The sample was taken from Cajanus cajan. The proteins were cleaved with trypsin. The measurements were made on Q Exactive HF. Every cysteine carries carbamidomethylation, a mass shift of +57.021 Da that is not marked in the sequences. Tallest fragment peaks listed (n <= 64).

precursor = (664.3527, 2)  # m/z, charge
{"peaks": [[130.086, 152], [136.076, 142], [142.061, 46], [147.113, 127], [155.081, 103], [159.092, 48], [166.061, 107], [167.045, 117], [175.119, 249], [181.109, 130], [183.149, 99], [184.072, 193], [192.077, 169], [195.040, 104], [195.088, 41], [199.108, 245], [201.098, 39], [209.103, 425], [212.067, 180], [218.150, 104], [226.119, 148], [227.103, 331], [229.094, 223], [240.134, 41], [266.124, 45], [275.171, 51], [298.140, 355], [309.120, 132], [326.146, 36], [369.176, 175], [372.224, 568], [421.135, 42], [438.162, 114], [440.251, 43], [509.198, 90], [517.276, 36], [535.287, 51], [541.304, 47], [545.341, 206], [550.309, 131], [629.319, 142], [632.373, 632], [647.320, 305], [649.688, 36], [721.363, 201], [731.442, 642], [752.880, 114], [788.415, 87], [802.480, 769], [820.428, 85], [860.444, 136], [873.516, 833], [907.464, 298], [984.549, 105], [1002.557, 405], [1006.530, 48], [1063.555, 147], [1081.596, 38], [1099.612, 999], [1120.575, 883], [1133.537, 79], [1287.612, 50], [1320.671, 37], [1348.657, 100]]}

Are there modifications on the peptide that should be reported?
Nope.

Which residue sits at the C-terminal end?
Residue: arginine (R).

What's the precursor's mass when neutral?
1326.691 Da [(m/z − 1.00728) × 2].

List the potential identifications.
1. NNPEAAVSGTVIR [99%]

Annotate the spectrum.
175.12 = y1, 199.11 = PE-CO internal, 201.10 = a2, 212.07 = b2-NH3, 227.10 = PE internal, 229.09 = b2, 298.14 = PEA internal, 309.12 = b3-NH3, 326.15 = b3, 369.18 = PEAA internal, 438.16 = b4-NH3, 509.20 = b5-NH3, 541.30 = y11-H2O^2, 545.34 = y5, 550.31 = y11^2, 632.37 = y6, 731.44 = y7, 802.48 = y8, 873.52 = y9, 984.55 = y10-H2O, 1002.56 = y10, 1081.60 = y11-H2O, 1099.61 = y11
Probably mixed in: AHGGVSVFGGVGER (2+), giving 209.10 = b2, 266.12 = b3, 517.28 = y5, 721.36 = y7, 820.43 = y8, 907.46 = y9, 1006.53 = y10, 1063.56 = y11, 1120.58 = y12